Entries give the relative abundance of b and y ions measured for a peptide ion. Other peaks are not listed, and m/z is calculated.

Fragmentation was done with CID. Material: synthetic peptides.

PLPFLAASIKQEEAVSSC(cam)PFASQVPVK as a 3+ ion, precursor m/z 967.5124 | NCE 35
-----
peak 343.234 I=22 y(3)
peak 442.302 I=6 y(4)
peak 455.265 I=2 b(4)
peak 486.779 I=2 y(9)^2
peak 566.795 I=8 y(10)^2
peak 568.349 I=5 b(5)
peak 570.361 I=4 y(5)
peak 583.850 I=1 b(11)^2
peak 610.311 I=2 y(11)^2
peak 639.386 I=7 b(6)
peak 648.372 I=4 b(12)^2
peak 653.827 I=2 y(12)^2
peak 657.393 I=14 y(6)
peak 703.361 I=4 y(13)^2
peak 710.424 I=10 b(7)
peak 712.893 I=5 b(13)^2
peak 728.430 I=9 y(7)
peak 738.879 I=3 y(14)^2
peak 748.411 I=12 b(14)^2
peak 797.456 I=19 b(8)
peak 803.401 I=4 y(15)^2
peak 841.462 I=20 b(16)^2
peak 867.922 I=9 y(16)^2
peak 875.499 I=7 y(8)
peak 884.978 I=9 b(17)^2
peak 910.540 I=10 b(9)
peak 931.951 I=9 y(17)^2
peak 972.551 I=10 y(9)
peak 995.999 I=4 y(18)^2
peak 1013.519 I=3 b(19)^2
peak 1038.635 I=7 b(10)
peak 1052.541 I=3 y(19)^2
peak 1087.054 I=8 b(20)^2
peak 1096.057 I=4 y(20)^2
peak 1122.572 I=17 b(21)^2
peak 1131.575 I=7 y(21)^2
peak 1132.582 I=20 y(10)
peak 1166.088 I=6 b(22)^2
peak 1166.693 I=10 b(11)
peak 1219.614 I=13 y(11)
peak 1223.636 I=3 y(23)^2
peak 1230.117 I=19 b(23)^2
peak 1279.652 I=100 b(24)^2
peak 1295.736 I=5 b(12)
peak 1297.170 I=3 y(24)^2
peak 1306.646 I=23 y(12)
peak 1328.178 I=3 b(25)^2
peak 1345.697 I=13 y(25)^2
peak 1405.714 I=6 y(13)
peak 1424.778 I=3 b(13)
peak 1495.816 I=4 b(14)
peak 1594.884 I=9 b(15)
peak 1768.948 I=2 b(17)
peak 1928.979 I=1 b(18)
-----

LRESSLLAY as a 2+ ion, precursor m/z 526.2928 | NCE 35
-----
peak 182.081 I=44 y(1)
peak 253.118 I=39 y(2)
peak 270.192 I=3 b(2)
peak 366.202 I=7 y(3)
peak 399.235 I=3 b(3)
peak 400.237 I=8 b(7)^2
peak 435.756 I=100 b(8)^2
peak 479.286 I=2 y(4)
peak 486.267 I=1 b(4)
peak 566.318 I=2 y(5)
peak 573.299 I=3 b(5)
peak 686.383 I=14 b(6)
peak 782.393 I=2 y(7)
peak 799.467 I=66 b(7)
peak 870.504 I=98 b(8)
-----

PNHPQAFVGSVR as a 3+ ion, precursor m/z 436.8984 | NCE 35
-----
peak 259.158 I=4 y(5)^2
peak 274.187 I=3 y(2)
peak 287.640 I=5 b(5)^2
peak 323.159 I=6 b(6)^2
peak 332.692 I=3 y(6)^2
peak 349.162 I=15 b(3)
peak 361.219 I=4 y(3)
peak 396.693 I=30 b(7)^2
peak 418.241 I=58 y(4)
peak 446.215 I=8 b(4)
peak 474.738 I=1 b(9)^2
peak 480.767 I=34 y(9)^2
peak 517.309 I=28 y(5)
peak 518.254 I=8 b(10)^2
peak 549.296 I=100 y(10)^2
peak 574.273 I=4 b(5)
peak 606.318 I=4 y(11)^2
peak 645.310 I=9 b(6)
peak 664.378 I=7 y(6)
peak 735.415 I=6 y(7)
peak 792.379 I=9 b(7)
-----

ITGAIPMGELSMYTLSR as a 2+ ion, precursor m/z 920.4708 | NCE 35
-----
peak 343.198 I=12 b(4)
peak 456.282 I=17 b(5)
peak 476.283 I=2 y(4)
peak 550.276 I=2 y(9)^2
peak 639.346 I=4 y(5)
peak 644.307 I=3 y(11)^2
peak 684.375 I=3 b(7)
peak 692.834 I=9 y(12)^2
peak 741.396 I=1 b(8)
peak 749.376 I=7 y(13)^2
peak 770.387 I=4 y(6)
peak 813.405 I=4 y(15)^2
peak 857.419 I=6 y(7)
peak 863.929 I=1 y(16)^2
peak 870.439 I=2 b(9)
peak 970.503 I=3 y(8)
peak 983.523 I=3 b(10)
peak 1070.555 I=1 b(11)
peak 1099.545 I=2 y(9)
peak 1156.567 I=7 y(10)
peak 1201.596 I=2 b(12)
peak 1287.607 I=2 y(11)
peak 1364.659 I=2 b(13)
peak 1384.660 I=100 y(12)
peak 1465.707 I=1 b(14)
peak 1497.744 I=3 y(13)
peak 1578.791 I=2 b(15)
-----

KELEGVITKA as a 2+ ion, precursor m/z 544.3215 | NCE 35
-----
peak 218.150 I=18 y(2)
peak 258.145 I=9 b(2)
peak 319.198 I=28 y(3)
peak 371.229 I=16 b(3)
peak 432.282 I=24 y(4)
peak 435.750 I=6 b(8)^2
peak 500.271 I=37 b(4)
peak 531.350 I=4 y(5)
peak 557.293 I=3 b(5)
peak 588.372 I=36 y(6)
peak 656.361 I=34 b(6)
peak 717.414 I=21 y(7)
peak 769.445 I=93 b(7)
peak 830.498 I=61 y(8)
peak 870.493 I=100 b(8)
peak 959.541 I=76 y(9)
peak 998.588 I=1 b(9)
-----

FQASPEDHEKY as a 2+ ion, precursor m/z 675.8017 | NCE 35
-----
peak 276.134 I=63 b(2)
peak 310.176 I=10 y(2)
peak 347.171 I=25 b(3)
peak 434.203 I=15 b(4)
peak 439.219 I=7 y(3)
peak 459.204 I=2 y(7)^2
peak 521.217 I=1 b(9)^2
peak 538.238 I=8 y(9)^2
peak 576.278 I=41 y(4)
peak 585.265 I=55 b(10)^2
peak 602.267 I=7 y(10)^2
peak 660.299 I=4 b(6)
peak 691.305 I=10 y(5)
peak 775.326 I=11 b(7)
peak 820.347 I=3 y(6)
peak 912.385 I=11 b(8)
peak 917.400 I=79 y(7)
peak 1004.432 I=50 y(8)
peak 1041.427 I=19 b(9)
peak 1075.469 I=100 y(9)
peak 1169.522 I=2 b(10)
-----

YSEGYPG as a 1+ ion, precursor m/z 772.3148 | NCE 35
-----
peak 380.145 I=1 b(3)
peak 437.167 I=3 b(4)
peak 522.219 I=2 y(5)
peak 600.230 I=100 b(5)
peak 697.283 I=3 b(6)
-----

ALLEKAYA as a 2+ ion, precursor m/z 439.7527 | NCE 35
-----
peak 185.128 I=34 b(2)
peak 253.118 I=9 y(2)
peak 298.213 I=10 b(3)
peak 347.692 I=21 y(6)^2
peak 395.229 I=8 b(7)^2
peak 404.234 I=4 y(7)^2
peak 427.255 I=5 b(4)
peak 452.250 I=6 y(4)
peak 555.350 I=1 b(5)
peak 581.293 I=30 y(5)
peak 626.387 I=6 b(6)
peak 694.377 I=100 y(6)
peak 789.451 I=13 b(7)
-----

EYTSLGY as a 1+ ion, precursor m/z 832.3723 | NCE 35
-----
peak 239.103 I=1 y(2)
peak 293.113 I=5 b(2)
peak 352.187 I=7 y(3)
peak 394.161 I=7 b(3)
peak 439.219 I=13 y(4)
peak 481.193 I=7 b(4)
peak 540.266 I=28 y(5)
peak 594.277 I=100 b(5)
peak 651.298 I=63 b(6)
-----

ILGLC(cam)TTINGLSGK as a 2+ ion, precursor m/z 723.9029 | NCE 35
-----
peak 227.175 I=8 b(2)
peak 284.197 I=18 b(3)
peak 291.166 I=14 y(3)
peak 397.281 I=13 b(4)
peak 404.250 I=3 y(4)
peak 461.272 I=12 y(5)
peak 525.766 I=11 y(10)^2
peak 557.312 I=10 b(5)
peak 575.315 I=35 y(6)
peak 582.308 I=5 y(11)^2
peak 610.819 I=17 y(12)^2
peak 658.359 I=6 b(6)
peak 667.361 I=27 y(13)^2
peak 688.399 I=21 y(7)
peak 759.407 I=5 b(7)
peak 789.446 I=30 y(8)
peak 872.491 I=9 b(8)
peak 890.494 I=55 y(9)
peak 986.534 I=5 b(9)
peak 1043.555 I=3 b(10)
peak 1050.525 I=100 y(10)
peak 1156.639 I=9 b(11)
peak 1163.609 I=8 y(11)
peak 1220.630 I=69 y(12)
peak 1243.672 I=4 b(12)
peak 1300.693 I=1 b(13)
-----

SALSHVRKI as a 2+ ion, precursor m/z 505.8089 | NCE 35
-----
peak 159.076 I=5 b(2)
peak 260.197 I=7 y(2)
peak 272.160 I=8 b(3)
peak 326.716 I=22 y(5)^2
peak 359.193 I=10 b(4)
peak 370.232 I=31 y(6)^2
peak 376.214 I=4 b(7)^2
peak 416.298 I=30 y(3)
peak 426.774 I=71 y(7)^2
peak 440.262 I=96 b(8)^2
peak 462.293 I=18 y(8)^2
peak 496.251 I=100 b(5)
peak 515.366 I=42 y(4)
peak 595.320 I=12 b(6)
peak 652.425 I=55 y(5)
peak 739.457 I=46 y(6)
peak 751.421 I=12 b(7)
peak 852.541 I=6 y(7)
-----

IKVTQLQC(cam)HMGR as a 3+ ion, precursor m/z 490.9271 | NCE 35
-----
peak 171.131 I=2 b(3)^2
peak 175.119 I=1 y(1)
peak 232.140 I=2 y(2)
peak 242.186 I=8 b(2)
peak 341.255 I=4 b(3)
peak 342.226 I=1 b(6)^2
peak 363.181 I=3 y(3)
peak 394.668 I=1 y(6)^2
peak 406.255 I=2 b(7)^2
peak 442.302 I=2 b(4)
peak 451.210 I=4 y(7)^2
peak 500.240 I=3 y(4)
peak 515.240 I=3 y(8)^2
peak 565.763 I=24 y(9)^2
peak 570.361 I=2 b(5)
peak 615.298 I=100 y(10)^2
peak 620.320 I=2 b(10)^2
peak 648.831 I=2 b(11)^2
peak 660.270 I=4 y(5)
peak 679.345 I=11 y(11)^2
peak 683.445 I=2 b(6)
peak 788.329 I=2 y(6)
peak 811.504 I=2 b(7)
peak 901.413 I=1 y(7)
-----